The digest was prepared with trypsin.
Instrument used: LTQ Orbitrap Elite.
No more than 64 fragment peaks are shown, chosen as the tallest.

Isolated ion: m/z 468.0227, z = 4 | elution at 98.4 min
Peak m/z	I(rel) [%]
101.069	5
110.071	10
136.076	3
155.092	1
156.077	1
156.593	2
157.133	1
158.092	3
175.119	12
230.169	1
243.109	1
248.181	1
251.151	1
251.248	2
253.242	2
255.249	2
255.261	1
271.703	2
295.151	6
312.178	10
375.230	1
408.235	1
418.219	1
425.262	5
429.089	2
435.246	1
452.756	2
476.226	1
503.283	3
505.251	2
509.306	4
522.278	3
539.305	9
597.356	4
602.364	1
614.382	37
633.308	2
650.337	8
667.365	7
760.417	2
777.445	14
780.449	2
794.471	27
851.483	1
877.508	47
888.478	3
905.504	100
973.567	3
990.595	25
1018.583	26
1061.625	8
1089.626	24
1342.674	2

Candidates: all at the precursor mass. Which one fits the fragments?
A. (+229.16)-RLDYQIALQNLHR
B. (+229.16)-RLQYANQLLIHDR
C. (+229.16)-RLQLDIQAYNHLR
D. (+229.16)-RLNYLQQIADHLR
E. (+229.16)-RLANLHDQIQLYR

(+229.16)-RLDYQIALQNLHR (A). b and y ions matched in the spectrum: 13 for A, 1 for B, 3 for C, 3 for D and 2 for E.

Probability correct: 99%
Identified fragments: 905.504 -> b5; 877.508 -> a5; 614.382 -> b3; 1018.583 -> b6; 990.595 -> a6; 1089.626 -> b7; 777.445 -> b4; 175.119 -> y1; 110.071 -> imm(H); 312.178 -> y2; 539.305 -> y4; 650.337 -> y5-NH3; 1061.625 -> a7; 667.365 -> y5; 295.151 -> y2-NH3; 101.069 -> imm(Q); 425.262 -> y3; 597.356 -> b3-NH3; 136.076 -> imm(Y); 522.278 -> y4-NH3; 888.478 -> b5-NH3; 158.092 -> y1-NH3; 780.449 -> y6; 156.593 -> y2++; 760.417 -> b4-NH3; 230.169 -> whole tag; 243.109 -> int. QN; 851.483 -> y7; 251.151 -> int. LH; 408.235 -> y3-NH3